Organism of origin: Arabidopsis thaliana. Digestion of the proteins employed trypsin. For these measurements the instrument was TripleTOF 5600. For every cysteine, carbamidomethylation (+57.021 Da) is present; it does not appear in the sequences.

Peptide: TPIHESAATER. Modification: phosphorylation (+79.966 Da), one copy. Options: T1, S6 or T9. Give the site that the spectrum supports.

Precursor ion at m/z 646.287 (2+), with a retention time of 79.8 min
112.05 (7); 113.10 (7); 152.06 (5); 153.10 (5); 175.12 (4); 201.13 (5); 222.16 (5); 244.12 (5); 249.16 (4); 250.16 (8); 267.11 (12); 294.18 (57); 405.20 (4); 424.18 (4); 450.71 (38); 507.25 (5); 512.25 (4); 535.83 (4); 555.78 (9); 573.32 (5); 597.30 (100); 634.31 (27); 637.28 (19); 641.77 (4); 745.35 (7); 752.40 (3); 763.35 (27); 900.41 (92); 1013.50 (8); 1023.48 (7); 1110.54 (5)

The peptide is T[Phospho]PIHESAATER, with the modification on T1. T1, not S6, is consistent with y8++ at 450.71, y7 at 763.35 and y8 at 900.41. Checked against y8++ at 450.71, y7 at 763.35 and y8 at 900.41: T1 fits, no fit for T9.

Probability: 0.99
What each peak is: y1 at 175.12, y3 at 405.20, y6 at 634.31, y7 at 763.35, y8 at 900.41, y8++ at 450.71, y9 at 1013.50, y9++ at 507.25, y10 at 1110.54, y10++ at 555.78, y7-H2O at 745.35, b3-H3PO4 at 294.18, prec-H3PO4++ at 597.30, prec-H2O++ at 637.28